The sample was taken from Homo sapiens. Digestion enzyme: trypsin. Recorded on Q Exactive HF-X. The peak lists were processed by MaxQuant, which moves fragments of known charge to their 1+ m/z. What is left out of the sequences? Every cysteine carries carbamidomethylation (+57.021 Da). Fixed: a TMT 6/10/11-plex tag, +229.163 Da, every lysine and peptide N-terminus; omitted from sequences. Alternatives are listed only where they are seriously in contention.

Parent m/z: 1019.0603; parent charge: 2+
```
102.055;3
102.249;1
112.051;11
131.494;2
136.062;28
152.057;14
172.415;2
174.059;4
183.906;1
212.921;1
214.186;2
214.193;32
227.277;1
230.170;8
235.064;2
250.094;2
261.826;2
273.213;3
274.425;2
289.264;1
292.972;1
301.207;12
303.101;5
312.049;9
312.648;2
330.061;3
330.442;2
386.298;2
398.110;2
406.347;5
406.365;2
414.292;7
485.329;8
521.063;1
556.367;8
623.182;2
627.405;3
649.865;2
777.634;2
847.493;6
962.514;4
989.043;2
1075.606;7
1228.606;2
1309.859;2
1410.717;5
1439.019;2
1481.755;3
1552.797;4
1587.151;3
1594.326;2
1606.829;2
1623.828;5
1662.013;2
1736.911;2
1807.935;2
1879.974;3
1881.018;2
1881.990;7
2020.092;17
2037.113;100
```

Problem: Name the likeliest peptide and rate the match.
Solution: ALAAAGYDVEKNNSR - almost certain

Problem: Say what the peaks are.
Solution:
102.055 Imm-E
230.170 cleaved tag
273.213 a1
301.207 b1
386.298 a2
414.292 b2
485.329 b3
556.367 b4
627.405 b5
847.493 b7
962.514 b8
1075.606 y7
1410.717 y10
1481.755 y11
1552.797 y12
1623.828 y13
1736.911 y14
2037.113 precursor